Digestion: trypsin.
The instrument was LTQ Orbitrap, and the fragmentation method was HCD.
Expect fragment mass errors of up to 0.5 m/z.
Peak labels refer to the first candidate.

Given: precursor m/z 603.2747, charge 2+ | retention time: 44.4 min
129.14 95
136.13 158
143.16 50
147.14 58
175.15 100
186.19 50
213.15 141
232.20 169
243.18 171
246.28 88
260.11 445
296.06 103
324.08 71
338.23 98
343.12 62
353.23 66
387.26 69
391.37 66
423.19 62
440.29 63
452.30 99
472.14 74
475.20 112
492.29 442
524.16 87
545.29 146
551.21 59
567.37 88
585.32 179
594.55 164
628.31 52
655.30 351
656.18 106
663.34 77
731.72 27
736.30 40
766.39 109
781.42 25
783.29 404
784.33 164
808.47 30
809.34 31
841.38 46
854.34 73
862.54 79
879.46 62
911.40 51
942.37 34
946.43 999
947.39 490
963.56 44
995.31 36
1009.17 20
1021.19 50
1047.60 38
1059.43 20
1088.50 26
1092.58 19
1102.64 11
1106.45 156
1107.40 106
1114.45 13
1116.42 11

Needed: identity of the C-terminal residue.
It is arginine (R).

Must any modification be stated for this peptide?
Yes, it bears carbamidomethylation on C2.

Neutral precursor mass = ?
1204.535 Da; that is (m/z − 1.00728) times 2.

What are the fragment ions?
imm(Y): 136.13
y1+: 175.15
a2+: 232.20
b2+: 260.11
y2+: 338.23
b3+: 423.19
y4-NH3+: 475.20
y4+: 492.29
b4+: 551.21
prec-H2O++: 594.55
y5+: 655.30
y5+ isotope: 656.18
y6-NH3+: 766.39
y6+: 783.29
y6+ isotope: 784.33
y7+: 946.43
y7+ isotope: 947.39
y8-H2O+: 1088.50
y8+: 1106.45
y8+ isotope: 1107.40

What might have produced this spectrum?
VC(cam)YQYPGYR - high, 99%

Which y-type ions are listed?
y1, y2, y4, y5, y6, y7 and y8.

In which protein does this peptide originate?
Crystallin, beta A1b (cryba1b, Q6DGY4), residues 152 to 160 (shared; other genes: 1).